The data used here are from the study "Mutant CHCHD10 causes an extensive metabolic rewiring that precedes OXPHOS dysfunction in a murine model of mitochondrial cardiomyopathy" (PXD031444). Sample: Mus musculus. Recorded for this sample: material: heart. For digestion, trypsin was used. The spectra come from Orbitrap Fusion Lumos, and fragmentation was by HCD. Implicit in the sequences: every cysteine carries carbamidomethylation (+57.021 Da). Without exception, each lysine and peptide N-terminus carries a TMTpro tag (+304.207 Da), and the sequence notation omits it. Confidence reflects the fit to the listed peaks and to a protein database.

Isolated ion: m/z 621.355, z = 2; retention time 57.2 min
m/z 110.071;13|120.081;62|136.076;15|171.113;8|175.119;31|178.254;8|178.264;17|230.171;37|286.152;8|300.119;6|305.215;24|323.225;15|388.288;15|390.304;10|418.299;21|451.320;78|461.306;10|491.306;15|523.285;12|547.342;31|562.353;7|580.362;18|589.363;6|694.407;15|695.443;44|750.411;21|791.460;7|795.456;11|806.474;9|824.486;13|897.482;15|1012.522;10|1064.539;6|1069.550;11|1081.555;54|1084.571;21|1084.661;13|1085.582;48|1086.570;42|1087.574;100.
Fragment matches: y1 (175.119); b2 (523.285); b4 (750.411); b5 (897.482); imm F (120.081); cleaved tag (305.215)
Plausible peptides:
1. SMVQFIGR 99%
Backbone bonds with an ion: 4 of 7 | Taxon: Mus musculus | Precursor neutral mass: 1240.695 Da | Order not fixed by the main ion series: S1-M2, V3-Q4, I6-G7